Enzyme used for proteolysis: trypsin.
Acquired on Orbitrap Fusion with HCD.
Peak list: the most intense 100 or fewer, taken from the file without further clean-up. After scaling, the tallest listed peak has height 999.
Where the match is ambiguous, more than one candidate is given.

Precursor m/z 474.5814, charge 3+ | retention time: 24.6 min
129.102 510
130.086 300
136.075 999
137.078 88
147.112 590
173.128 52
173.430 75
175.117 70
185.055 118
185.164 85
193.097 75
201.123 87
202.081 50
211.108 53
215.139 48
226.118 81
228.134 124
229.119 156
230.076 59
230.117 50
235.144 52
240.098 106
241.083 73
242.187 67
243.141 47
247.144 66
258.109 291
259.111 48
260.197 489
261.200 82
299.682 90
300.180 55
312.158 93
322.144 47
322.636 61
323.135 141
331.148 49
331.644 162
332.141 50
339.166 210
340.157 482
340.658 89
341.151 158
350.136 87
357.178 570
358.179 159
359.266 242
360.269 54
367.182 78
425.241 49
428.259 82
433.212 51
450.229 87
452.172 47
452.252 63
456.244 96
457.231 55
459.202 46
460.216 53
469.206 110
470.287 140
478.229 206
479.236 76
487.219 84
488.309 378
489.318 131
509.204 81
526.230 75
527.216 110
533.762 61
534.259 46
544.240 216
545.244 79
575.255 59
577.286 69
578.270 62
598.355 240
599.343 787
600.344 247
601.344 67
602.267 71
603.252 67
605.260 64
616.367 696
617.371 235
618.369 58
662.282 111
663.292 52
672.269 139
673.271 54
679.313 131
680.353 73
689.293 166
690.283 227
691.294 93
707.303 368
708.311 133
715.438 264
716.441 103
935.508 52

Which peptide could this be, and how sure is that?
* DNKEGYVQEVIK [0.99]

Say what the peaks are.
m/z 147.11: y1 +K
m/z 260.20: y2 +I
m/z 359.27: y3 +V
m/z 488.31: y4 +E
m/z 616.37: y5 +Q
m/z 715.44: y6 +V
m/z 935.51: y8 +GY
m/z 230.08: b2 +DN
m/z 487.22: b4 +KE
m/z 544.24: b5 +G
m/z 707.30: b6 +Y
m/z 129.10: y1-H2O
m/z 130.09: y1-NH3
m/z 242.19: y2-H2O
m/z 598.36: y5-H2O
m/z 599.34: y5-NH3
m/z 299.68: y5-H2O 2+
m/z 340.16: b3-H2O
m/z 341.15: b3-NH3
m/z 469.21: b4-H2O
m/z 526.23: b5-H2O
m/z 527.22: b5-NH3
m/z 689.29: b6-H2O
m/z 690.28: b6-NH3
m/z 459.20: b8-NH3 2+
m/z 202.08: a2
m/z 201.12: EV-CO internal
m/z 211.11: EV-H2O internal
m/z 228.13: VQ internal
m/z 229.12: EV internal
m/z 240.10: QE-H2O internal
m/z 258.11: QE internal
m/z 339.17: VQE-H2O internal
m/z 350.14: EGY internal
m/z 357.18: VQE internal
m/z 456.24: VQEV internal
m/z 478.23: KEGY internal
m/z 136.08: imm Y
m/z 137.08: imm Y isotope
m/z 259.11: QE internal isotope
m/z 261.20: y2 isotope
m/z 300.18: y5-H2O 2+ isotope
m/z 358.18: VQE internal isotope
m/z 360.27: y3 isotope
m/z 479.24: KEGY internal isotope
m/z 545.24: b5 isotope
m/z 600.34: y5-NH3 isotope
m/z 601.34: y5-NH3 2nd isotope
m/z 617.37: y5 isotope
m/z 618.37: y5 2nd isotope
m/z 708.31: b6 isotope
m/z 716.44: y6 isotope

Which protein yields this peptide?
Imidazolonepropionase (hutI, Q8RFG1), residues 192 to 203.

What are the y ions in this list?
y1, y2, y3, y4, y5, y6 and y8.

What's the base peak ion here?
The peak at m/z 136.075 belongs to imm Y, i.e. the immonium ion of tyrosine.